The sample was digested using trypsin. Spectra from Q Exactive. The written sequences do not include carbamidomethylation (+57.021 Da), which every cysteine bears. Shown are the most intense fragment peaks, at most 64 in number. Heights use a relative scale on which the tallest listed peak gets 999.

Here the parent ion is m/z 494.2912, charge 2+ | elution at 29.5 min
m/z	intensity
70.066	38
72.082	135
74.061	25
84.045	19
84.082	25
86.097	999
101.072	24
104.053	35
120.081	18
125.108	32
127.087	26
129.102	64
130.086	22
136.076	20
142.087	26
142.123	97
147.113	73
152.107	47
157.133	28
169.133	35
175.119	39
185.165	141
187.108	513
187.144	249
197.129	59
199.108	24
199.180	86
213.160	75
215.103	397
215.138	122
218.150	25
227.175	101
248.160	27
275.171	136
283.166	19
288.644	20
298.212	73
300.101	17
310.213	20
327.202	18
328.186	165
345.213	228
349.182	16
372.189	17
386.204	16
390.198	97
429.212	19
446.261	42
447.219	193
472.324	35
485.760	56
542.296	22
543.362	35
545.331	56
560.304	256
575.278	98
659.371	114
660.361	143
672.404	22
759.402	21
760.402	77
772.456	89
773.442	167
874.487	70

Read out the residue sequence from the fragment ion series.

Precursor (2+) at m/z 494.2912: neutral mass 986.568 Da.

Beginning at water plus a proton (19.018), read the y ions from the C-terminus:
y1 147.113: +128.095 = K
y2 248.160: +101.047 = T
y3 345.213: +97.053 = P
y4 446.261: +101.048 = T
y5 545.331: +99.070 = V
y6 660.361: +115.030 = D
y7 773.442: +113.081 = L/I
y8 874.487: +101.045 = T
Beyond the last y ion, up to the whole peptide (MH+): 113.09 = L/I

So the match is LTLDVTPTK, and its mass works out to 986.565 Da. The steps do not tell L from I, so the letters chosen there are not shown by the ladders.

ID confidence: very strong, 99%
Matched peaks: 86.097: imm L/I; 187.144: a2; 345.213: y3; 773.442: y7; 328.186: y3-NH3; 660.361: y6; 72.082: imm V; 215.138: b2; 147.113: y1; 874.487: y8; 129.102: y1-H2O; 197.129: b2-H2O; 545.331: y5; 446.261: y4; 70.066: imm P; 248.160: y2; 74.061: imm T; 84.082: imm K-NH3; 199.108: int(TP); 130.086: y1-NH3; 310.213: b3-H2O; 327.202: y3-H2O
Another precursor seems to contribute: DVLVIGDGAK, charge 2, m/z 493.78; its peaks: 215.103: b2; 218.150: y2; 275.171: y3; 390.198: y4; 447.219: y5; 560.304: y6; 659.371: y7; 772.456: y8